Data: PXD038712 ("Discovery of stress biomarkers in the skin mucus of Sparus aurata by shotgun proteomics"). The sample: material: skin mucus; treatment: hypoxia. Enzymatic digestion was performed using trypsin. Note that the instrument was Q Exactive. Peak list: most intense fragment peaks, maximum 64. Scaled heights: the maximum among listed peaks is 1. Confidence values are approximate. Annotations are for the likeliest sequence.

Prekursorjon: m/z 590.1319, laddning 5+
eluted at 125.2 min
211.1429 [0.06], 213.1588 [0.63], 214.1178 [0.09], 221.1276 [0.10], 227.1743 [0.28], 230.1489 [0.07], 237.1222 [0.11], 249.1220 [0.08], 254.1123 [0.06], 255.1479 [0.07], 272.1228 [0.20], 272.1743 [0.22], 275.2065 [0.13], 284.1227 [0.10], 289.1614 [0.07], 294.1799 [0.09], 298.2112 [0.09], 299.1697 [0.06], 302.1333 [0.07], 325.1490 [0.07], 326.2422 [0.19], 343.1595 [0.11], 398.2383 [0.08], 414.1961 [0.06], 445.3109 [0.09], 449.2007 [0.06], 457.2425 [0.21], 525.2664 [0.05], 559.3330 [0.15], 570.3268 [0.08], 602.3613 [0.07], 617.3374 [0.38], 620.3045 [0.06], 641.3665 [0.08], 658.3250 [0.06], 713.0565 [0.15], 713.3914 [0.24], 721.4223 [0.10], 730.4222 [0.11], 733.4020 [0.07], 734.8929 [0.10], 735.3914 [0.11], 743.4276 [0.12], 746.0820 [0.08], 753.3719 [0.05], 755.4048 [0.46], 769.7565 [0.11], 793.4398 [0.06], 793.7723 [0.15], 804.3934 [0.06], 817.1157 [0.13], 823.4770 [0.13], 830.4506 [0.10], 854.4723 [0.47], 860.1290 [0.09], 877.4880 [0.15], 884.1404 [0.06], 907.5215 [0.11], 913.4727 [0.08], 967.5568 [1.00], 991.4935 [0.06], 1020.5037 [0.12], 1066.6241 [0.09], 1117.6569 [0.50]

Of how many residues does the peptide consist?
Length: 28 residues.

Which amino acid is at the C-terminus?
Residue: lysine (K).

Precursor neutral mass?
Take the m/z, subtract 1.00728, multiply what remains by 5, and you get 2945.623 Da.

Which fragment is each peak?
275.2065 y2 +KK; 445.3109 y4 +AV; 721.4223 y6 +FE; 907.5215 y8 +SV; 1117.6569 y10 +PL; 559.3330 y10^2+; 823.4770 y15^2+; 713.0565 y19^3+; 746.0820 y20^3+ +V; 769.7565 y21^3+ +A; 793.4398 y22^3+ +A; 817.1157 y23^3+ +A; 860.1290 y24^3+ +E; 227.1743 b2 +LL; 298.2112 b3 +A; 214.1178 internal AAA; 254.1123 internal AAE-H2O; 272.1228 internal AAE; 299.1697 internal AAVG; 343.1595 internal AAEA; 713.3914 y19^3+ isotope; 793.7723 y22^3+ isotope

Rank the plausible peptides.
1. LLAAEAAAVGYRDPTTTKPLSVFEAVKK | 0.99

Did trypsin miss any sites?
It contains 2, located after R12 and K27.